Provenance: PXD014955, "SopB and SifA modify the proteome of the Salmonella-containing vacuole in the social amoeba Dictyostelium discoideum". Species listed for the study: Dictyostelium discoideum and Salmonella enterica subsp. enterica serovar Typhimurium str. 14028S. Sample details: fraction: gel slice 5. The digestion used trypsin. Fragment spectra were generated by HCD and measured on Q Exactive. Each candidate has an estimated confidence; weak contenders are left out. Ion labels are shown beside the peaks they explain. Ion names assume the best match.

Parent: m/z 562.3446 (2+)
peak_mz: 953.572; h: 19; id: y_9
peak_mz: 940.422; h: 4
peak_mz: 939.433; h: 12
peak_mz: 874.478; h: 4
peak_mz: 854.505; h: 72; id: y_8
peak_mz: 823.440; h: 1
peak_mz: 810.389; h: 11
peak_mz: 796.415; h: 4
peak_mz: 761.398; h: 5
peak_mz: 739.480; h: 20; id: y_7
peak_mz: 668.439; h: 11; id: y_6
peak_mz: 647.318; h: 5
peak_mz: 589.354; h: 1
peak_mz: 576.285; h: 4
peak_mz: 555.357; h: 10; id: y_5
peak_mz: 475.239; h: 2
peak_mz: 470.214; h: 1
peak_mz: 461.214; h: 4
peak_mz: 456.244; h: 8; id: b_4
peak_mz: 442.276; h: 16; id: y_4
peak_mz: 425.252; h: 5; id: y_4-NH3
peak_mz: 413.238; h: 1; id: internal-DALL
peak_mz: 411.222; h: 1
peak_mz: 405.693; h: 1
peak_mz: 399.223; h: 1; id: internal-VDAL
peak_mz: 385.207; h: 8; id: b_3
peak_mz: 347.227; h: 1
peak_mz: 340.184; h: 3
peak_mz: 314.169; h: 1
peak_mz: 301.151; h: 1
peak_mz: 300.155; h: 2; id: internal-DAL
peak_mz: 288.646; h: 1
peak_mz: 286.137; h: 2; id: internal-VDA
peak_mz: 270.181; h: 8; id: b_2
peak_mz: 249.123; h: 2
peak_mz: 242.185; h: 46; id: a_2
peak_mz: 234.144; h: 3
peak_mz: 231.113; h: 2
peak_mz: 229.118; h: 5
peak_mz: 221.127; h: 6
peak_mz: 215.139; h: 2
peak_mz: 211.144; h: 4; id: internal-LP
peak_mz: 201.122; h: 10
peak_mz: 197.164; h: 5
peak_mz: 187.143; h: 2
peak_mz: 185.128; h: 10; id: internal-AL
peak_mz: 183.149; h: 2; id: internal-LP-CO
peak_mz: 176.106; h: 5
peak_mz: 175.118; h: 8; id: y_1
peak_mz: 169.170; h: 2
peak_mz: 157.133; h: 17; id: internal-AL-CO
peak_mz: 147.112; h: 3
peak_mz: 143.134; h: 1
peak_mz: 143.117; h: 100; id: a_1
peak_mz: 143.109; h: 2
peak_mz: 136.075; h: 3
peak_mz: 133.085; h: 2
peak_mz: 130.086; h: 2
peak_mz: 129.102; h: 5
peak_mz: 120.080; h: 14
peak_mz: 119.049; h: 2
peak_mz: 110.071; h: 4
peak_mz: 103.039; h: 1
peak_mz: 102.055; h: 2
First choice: (+57.02)-IVDALLPIGR, probable
Mods: carbamidomethylation on the N-terminus
Calculated mass: 1122.6761 Da
Cleavages seen: 7 of 9
Source protein: ATP synthase subunit alpha, mitochondrial (atp1, Q9XPJ9)
Residues: 171-180
Precursor neutral mass: 1122.675 Da